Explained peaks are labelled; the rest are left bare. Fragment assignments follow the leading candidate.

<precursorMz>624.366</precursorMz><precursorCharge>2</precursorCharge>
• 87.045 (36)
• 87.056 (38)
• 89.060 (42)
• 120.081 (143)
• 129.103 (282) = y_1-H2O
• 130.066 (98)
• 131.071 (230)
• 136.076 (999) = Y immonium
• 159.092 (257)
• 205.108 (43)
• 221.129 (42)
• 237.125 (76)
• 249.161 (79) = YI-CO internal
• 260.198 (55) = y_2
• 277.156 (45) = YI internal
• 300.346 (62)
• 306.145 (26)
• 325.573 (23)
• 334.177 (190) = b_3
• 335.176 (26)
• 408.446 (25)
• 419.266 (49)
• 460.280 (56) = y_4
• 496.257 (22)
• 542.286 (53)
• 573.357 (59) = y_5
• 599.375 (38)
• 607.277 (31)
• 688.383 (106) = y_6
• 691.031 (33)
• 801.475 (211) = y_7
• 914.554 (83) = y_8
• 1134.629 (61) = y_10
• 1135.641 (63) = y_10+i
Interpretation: LGYILDLAEIK (confidence 0.99)
Chemical formula: C59H98N12O17 | Intensity explained: 62% | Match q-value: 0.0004 | Organism: Plasmodium falciparum

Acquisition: The material is from Plasmodium falciparum 3D7. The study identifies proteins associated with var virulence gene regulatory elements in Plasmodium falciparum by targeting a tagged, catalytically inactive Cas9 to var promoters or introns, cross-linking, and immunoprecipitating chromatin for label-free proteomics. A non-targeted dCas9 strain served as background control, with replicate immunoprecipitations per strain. The sample: strain: 3D7. Proteins were cut into peptides with trypsin. Measured on Q Exactive HF-X (HCD).